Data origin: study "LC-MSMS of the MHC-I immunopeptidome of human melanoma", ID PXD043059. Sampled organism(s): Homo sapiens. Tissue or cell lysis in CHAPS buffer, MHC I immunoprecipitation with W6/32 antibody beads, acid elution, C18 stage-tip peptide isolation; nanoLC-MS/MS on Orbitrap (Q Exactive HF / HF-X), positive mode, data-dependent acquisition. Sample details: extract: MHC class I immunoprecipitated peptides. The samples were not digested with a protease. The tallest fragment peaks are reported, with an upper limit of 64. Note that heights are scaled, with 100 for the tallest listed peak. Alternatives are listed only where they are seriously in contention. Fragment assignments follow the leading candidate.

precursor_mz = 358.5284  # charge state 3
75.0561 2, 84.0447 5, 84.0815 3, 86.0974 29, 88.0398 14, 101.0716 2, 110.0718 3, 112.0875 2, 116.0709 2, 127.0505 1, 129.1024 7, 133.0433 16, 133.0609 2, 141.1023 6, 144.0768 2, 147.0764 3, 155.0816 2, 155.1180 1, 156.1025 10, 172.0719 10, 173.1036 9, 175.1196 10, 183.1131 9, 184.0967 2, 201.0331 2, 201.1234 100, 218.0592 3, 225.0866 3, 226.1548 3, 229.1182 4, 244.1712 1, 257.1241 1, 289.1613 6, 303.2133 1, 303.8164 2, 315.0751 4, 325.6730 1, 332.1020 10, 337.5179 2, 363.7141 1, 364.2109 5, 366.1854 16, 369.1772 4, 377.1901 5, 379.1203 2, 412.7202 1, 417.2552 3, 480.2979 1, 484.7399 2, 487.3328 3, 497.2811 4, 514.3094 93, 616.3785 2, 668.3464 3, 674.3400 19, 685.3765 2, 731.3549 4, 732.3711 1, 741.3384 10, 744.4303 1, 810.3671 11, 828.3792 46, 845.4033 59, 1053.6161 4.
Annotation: 175.12 = y1 +R; 303.21 = y2 +K; 487.33 = y4 +AL; 244.17 = y4++; 616.38 = y5 +E; 744.43 = y6 +Q; 363.71 = y6-H2O++; 364.21 = y6-NH3++; 84.04 = immonium E-H2O; 84.08 = immonium K-NH3; 86.10 = immonium L/I; 101.07 = immonium Q; 112.09 = immonium R-NH3
Proposed peptides: {"NTNQEALKR": "90%"}
Mods: none
Chemical formula: C43H76N16O16
Mass error: +0.8 ppm
Matched intensity: 11%
Backbone bonds with an ion: 5 of 8
Organism: Homo sapiens
Order not shown by the fragments: N1-N3, A6-L7